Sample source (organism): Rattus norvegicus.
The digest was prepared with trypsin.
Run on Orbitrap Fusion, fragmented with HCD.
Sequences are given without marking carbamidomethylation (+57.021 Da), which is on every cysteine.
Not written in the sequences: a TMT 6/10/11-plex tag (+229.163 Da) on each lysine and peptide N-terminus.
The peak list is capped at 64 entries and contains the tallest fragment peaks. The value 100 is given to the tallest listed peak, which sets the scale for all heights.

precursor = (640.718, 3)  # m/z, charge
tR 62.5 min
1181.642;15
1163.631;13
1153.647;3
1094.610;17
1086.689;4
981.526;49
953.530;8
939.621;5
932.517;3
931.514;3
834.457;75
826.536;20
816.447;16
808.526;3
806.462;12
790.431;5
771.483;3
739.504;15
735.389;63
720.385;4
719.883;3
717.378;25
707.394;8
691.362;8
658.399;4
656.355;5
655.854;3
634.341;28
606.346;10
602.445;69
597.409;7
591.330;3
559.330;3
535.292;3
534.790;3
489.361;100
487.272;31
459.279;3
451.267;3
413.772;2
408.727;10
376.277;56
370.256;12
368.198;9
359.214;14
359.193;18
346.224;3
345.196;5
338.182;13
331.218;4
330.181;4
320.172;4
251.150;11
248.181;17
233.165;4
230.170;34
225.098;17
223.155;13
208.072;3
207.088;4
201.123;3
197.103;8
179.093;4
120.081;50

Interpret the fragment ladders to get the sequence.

For precursor m/z 640.718 and charge 3+: neutral mass 1919.132 Da.

y-ion ladder, read starting at the C-terminus, from H2O plus a proton (19.018):
y1 376.277: +357.259 = K(+229.16)
y2 489.361: +113.084 = L/I
y3 602.445: +113.084 = L/I
y4 739.504: +137.059 = H
y5 826.536: +87.032 = S
y6 939.621: +113.085 = L/I
y7 1086.689: +147.068 = F
Step from the final y ion to the whole peptide (MH+): 833.45 = a gap (residues unknown)

b ions in order from the N-terminus, measured from a proton (1.007):
b1 359.214: +358.207 = E with the terminal +229.16
b2 487.272: +128.058 = Q
b3 634.341: +147.069 = F
b4 735.389: +101.048 = T
b5 834.457: +99.068 = V
b6 981.526: +147.069 = F
b7 1094.610: +113.084 = L/I
b8 1181.642: +87.032 = S

Peptide matched to the spectrum: EQFTVFLSHLLK, computed mass 1919.129 Da. The steps do not tell L from I, so the letters chosen there are not shown by the ladders.

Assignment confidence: 99%
Annotation: y1 (376.277); y2 (489.361); y3 (602.445); y4 (739.504); y4^2+ (370.256); y5 (826.536); y5^2+ (413.772); y6 (939.621); y7 (1086.689); b1 (359.214); b2 (487.272); b3 (634.341); b4 (735.389); b5 (834.457); b6 (981.526); b7 (1094.610); b8 (1181.642); y5-H2O (808.526); b4-H2O (717.378); b5-H2O (816.447); b8-H2O (1163.631); b10-H2O^2+ (707.394); a1 (331.218); a2 (459.279); a3 (606.346); a5 (806.462); a6 (953.530); a8 (1153.647); int SH-CO (197.103); int TV (201.123); int SH-H2O (207.088); int HL-CO (223.155); int SH (225.098); int HL (251.150); int LSH-H2O (320.172); int LSH (338.182); int LSHL (451.267); F immonium (120.081); whole tag (230.170)